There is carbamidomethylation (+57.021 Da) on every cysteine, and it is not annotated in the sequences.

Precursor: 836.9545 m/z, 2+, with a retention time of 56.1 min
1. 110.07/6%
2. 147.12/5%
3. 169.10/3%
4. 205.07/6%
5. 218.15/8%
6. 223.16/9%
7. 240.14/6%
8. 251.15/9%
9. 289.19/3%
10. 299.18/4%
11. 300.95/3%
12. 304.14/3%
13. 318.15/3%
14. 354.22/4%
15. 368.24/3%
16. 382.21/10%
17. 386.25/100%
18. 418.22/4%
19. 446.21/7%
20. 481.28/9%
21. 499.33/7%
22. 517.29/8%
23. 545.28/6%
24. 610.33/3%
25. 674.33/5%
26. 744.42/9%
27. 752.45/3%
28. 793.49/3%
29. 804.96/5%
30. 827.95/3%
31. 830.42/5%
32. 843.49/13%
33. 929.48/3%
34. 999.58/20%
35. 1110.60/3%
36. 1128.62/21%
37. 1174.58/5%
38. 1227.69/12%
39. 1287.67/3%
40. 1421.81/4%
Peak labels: {"y1": 147.12, "internal-PA": 169.10, "internal-GM(ox)": 205.07, "y2": 218.15, "internal-PAA": 240.14, "y3": 289.19, "b4": 299.18, "internal-GM(ox)V": 304.14, "internal-LGM(ox)": 318.15, "y4-H2O": 368.24, "b5-CH4SO": 382.21, "y4": 386.25, "a5": 418.22, "b5": 446.21, "b6-CH4SO": 481.28, "y5": 499.33, "a6": 517.29, "b6": 545.28, "b7-CH4SO": 610.33, "b7": 674.33, "y7": 744.42, "precursor-CH4SO++": 804.96, "precursor-H2O++": 827.95, "b9": 830.42, "y8": 843.49, "b10": 929.48, "y10": 999.58, "y11": 1128.62, "b12": 1174.58, "y12": 1227.69, "b13": 1287.67}
Peptide: AGLGM(ox)VEGVVNMIPAAK
Est. probability: 99%
Formula: C72H125N19O22S2
Theoretical neutral mass: 1671.8688 Da
Precursor error: +15.3 ppm
Matched intensity: 88%
Protein: Uracil phosphoribosyltransferase (upp, A0A2X0SG18)
Neutral mass: 1671.894 Da

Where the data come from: The sample: material: bacterial cells; medium: meat simulation medium; time: exponential growth phase. Peptides were generated by digestion with trypsin. Run on Q Exactive HF-X, fragmented with HCD.